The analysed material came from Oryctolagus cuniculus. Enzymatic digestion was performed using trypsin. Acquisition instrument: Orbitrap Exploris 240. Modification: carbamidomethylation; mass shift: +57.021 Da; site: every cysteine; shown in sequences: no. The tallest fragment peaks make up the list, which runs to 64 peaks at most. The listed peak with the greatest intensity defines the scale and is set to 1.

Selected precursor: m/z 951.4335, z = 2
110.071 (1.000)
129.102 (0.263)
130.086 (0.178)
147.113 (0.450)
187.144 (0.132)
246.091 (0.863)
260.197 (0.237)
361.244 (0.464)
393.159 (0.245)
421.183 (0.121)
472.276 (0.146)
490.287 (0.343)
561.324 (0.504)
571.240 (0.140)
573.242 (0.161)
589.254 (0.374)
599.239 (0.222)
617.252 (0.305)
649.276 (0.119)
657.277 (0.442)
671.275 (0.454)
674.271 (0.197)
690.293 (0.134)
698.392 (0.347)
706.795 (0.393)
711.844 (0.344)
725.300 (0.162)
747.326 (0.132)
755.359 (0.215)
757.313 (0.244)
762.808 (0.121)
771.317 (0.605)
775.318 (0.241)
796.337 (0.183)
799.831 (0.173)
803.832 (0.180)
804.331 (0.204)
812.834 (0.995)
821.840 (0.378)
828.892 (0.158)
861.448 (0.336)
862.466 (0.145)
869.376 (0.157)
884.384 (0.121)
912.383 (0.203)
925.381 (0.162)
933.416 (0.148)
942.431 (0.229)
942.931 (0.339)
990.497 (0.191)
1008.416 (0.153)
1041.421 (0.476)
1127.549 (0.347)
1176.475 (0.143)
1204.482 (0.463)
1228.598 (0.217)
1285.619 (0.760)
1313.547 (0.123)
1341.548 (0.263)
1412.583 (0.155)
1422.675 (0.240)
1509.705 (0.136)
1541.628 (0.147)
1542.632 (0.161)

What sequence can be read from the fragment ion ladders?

Converting the precursor at m/z 951.4335 (2+) to neutral mass gives 1900.852 Da.

Starting from water plus a proton (19.018), the y series reads from the C-terminus:
y1 147.113: +128.095 = K
y2 260.197: +113.084 = L/I
y3 361.244: +101.047 = T
y4 490.287: +129.043 = E
y5 561.324: +71.037 = A
y7 861.448: +300.124 = perhaps H + Y, or N + W (order unknown)
y8 990.497: +129.049 = E
y9 1127.549: +137.052 = H
y10 1228.598: +101.049 = T
y11 1285.619: +57.021 = G
y12 1422.675: +137.056 = H
y13 1509.705: +87.030 = S
Delta mass, final y ion to intact peptide (MH+): 392.15 = residues not identified by this step

From the N-terminus, the b series, with one proton (1.007) as its origin:
b2 246.091: +245.084 = perhaps M + N (order unknown)
b3 393.159: +147.068 = F
b5 617.252: +224.093 = perhaps H + S (order unknown)
b6 674.271: +57.019 = G
b7 775.318: +101.047 = T
b8 912.383: +137.065 = H
b9 1041.421: +129.038 = E
b10 1204.482: +163.061 = Y
b11 1341.548: +137.066 = H
b12 1412.583: +71.035 = A
b13 1541.628: +129.045 = E
Gap between the last b ion and the whole peptide (MH+, less water): 342.22 = residues not identified by this step

The steps fix <245.084>FSHGTHEYHAETLK, where a mass stands for residues that they leave open. L = Leu or Ile.

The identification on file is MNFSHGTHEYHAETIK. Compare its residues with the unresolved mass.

MN accounts for the 245.084 gap (calc. 245.083).
Total: 1900.853 Da calculated, 1900.852 Da from the precursor.

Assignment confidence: almost certain, 99%
Explained peaks: {"y1": 147.113, "y2": 260.197, "y3": 361.244, "y4": 490.287, "y5": 561.324, "y7": 861.448, "y8": 990.497, "y9": 1127.549, "y10": 1228.598, "y11": 1285.619, "y12": 1422.675, "y12^2+": 711.844, "y13": 1509.705, "y13^2+": 755.359, "y14^2+": 828.892, "b2": 246.091, "b3": 393.159, "b5": 617.252, "b6": 674.271, "b7": 775.318, "b8": 912.383, "b9": 1041.421, "b10": 1204.482, "b11": 1341.548, "b11^2+": 671.275, "b12": 1412.583, "b12^2+": 706.795, "b13": 1541.628, "b13^2+": 771.317, "b14^2+": 821.840, "y1-H2O": 129.102, "y1-NH3": 130.086, "y4-H2O": 472.276, "b5-H2O": 599.239, "b7-H2O": 757.313, "b13-NH3^2+": 762.808, "b14-H2O^2+": 812.834, "b15-H2O^2+": 869.376, "a5": 589.254, "a7": 747.326, "a8": 884.384, "a11": 1313.547, "p-H2O^2+": 942.431, "imm(H)": 110.071, "p-H2O^2+ 13C": 942.931, "b13 13C": 1542.632}